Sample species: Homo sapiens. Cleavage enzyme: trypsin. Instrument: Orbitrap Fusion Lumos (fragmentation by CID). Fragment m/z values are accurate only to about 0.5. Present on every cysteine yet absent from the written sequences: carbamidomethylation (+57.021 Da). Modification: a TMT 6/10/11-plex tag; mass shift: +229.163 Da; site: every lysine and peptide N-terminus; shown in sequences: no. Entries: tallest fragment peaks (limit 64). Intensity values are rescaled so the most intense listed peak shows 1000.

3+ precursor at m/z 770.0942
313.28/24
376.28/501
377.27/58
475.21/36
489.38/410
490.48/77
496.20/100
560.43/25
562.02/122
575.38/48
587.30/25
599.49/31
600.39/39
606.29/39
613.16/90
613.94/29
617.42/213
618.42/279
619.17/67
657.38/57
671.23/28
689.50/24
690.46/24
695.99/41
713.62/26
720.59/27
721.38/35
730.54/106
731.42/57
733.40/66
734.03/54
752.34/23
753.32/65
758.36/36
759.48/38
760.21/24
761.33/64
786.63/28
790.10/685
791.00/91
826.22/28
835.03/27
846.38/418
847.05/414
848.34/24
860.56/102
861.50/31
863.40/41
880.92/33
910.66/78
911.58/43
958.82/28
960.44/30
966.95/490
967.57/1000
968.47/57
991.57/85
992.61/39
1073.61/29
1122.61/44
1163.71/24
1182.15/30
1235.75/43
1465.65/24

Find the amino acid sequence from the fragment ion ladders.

Precursor m/z 770.0942 at 3+ works out to 2307.261 Da neutral mass.

y series, C-terminal residue first, counted from water plus a proton (19.018):
y1 376.28: +357.26 = K(+229.16)
y2 489.38: +113.10 = L/I
y3 617.42: +128.04 = Q
y4 730.54: +113.12 = L/I
y ion 1073.61: +343.07 = a gap, left open
Delta (MH+ - last y): 1234.66 = a gap, left open

From a start of one proton (1.007), the b ions read from the N-terminal end:
b ion 575.38: +574.37 = a gap, left open
b ion 690.46: +115.08 = D
b ion 761.33: +70.87 = A
b ion 860.56: +99.23 = V
b ion 991.57: +131.01 = M
b ion 1122.61: +131.04 = M
b ion 1235.75: +113.14 = L/I
b ion 1465.65: +229.90 = possibly D + D, or E + T, or M + V

b 1465.65 plus y 730.54 differs from the neutral mass plus two protons by 113.09 = L/I

Putting the steps together: (574.37 Da)DAVMML(229.90 Da)LLQLK. This is not a full sequence. I and L are not distinguished.

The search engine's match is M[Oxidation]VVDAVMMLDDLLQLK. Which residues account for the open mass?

[TMT6plex]-M[Oxidation]VV accounts for the 574.37 gap (calc. 574.335).
DD accounts for the 229.90 gap (calc. 230.054).
Its calculated mass is 2307.266 Da, and the precursor gives 2307.261.

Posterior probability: 99%
Marked peaks: 376.28 = y1, 489.38 = y2, 490.48 = y2 isotope, 496.20 = b7++, 562.02 = b8++, 575.38 = b3, 599.49 = y3-H2O, 600.39 = y3-NH3, 617.42 = y3, 618.42 = b9++, 690.46 = b4, 730.54 = y4, 731.42 = y4 isotope, 761.33 = b5, 790.10 = b12++, 846.38 = b13++, 860.56 = b6, 861.50 = b6 isotope, 910.66 = b14++, 966.95 = b15++ or y15++, 991.57 = b7, 992.61 = b7 isotope, 1073.61 = y7, 1122.61 = b8, 1235.75 = b9, 1465.65 = b11